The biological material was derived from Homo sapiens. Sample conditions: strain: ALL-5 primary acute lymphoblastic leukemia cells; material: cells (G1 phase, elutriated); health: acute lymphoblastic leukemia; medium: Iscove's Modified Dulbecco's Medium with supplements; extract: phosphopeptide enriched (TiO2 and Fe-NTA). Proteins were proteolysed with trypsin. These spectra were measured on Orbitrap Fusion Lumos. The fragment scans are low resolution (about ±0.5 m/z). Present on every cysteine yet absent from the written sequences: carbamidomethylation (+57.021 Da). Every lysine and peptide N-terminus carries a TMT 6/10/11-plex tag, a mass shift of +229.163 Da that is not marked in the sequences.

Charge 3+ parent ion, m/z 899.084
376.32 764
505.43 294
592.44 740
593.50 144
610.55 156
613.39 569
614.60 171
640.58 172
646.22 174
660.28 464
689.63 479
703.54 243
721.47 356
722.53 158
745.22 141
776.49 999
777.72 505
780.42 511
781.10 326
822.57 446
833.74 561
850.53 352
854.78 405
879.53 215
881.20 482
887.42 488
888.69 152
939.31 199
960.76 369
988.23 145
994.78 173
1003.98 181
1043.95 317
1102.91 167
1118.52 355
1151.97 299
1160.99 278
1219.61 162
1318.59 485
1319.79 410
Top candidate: TGGPAYGPSSDVSTAS[Phospho]ETESEK, low; else TGGPAYGPSSDVST[Phospho]ASETESEK, very low; else TGGPAYGPSSDVS[Phospho]TASETESEK, very low
Localization is not certain.
Protein match: RNA-binding protein FXR2 (FXR2, P51116)
Position in protein: 438-459
Organism: Homo sapiens
Peak labels (best match):
  376.32 y1+
  505.43 y2+
  592.44 y3+
  593.50 y3+ iso1
  610.55 b11++
  613.39 b5+
  640.58 y10-H3PO4++
  660.28 b12++
  703.54 b13++ or y4-H2O+
  721.47 y4+
  722.53 y4+ iso1
  745.22 b14-H2O++
  776.49 b6+
  780.42 b15-H2O++
  822.57 y5+
  888.69 b17-H3PO4++
  939.31 b18-H3PO4++
  960.76 y16++
  988.23 b18++
  1118.52 y7+
  1219.61 b11+
  1318.59 b12+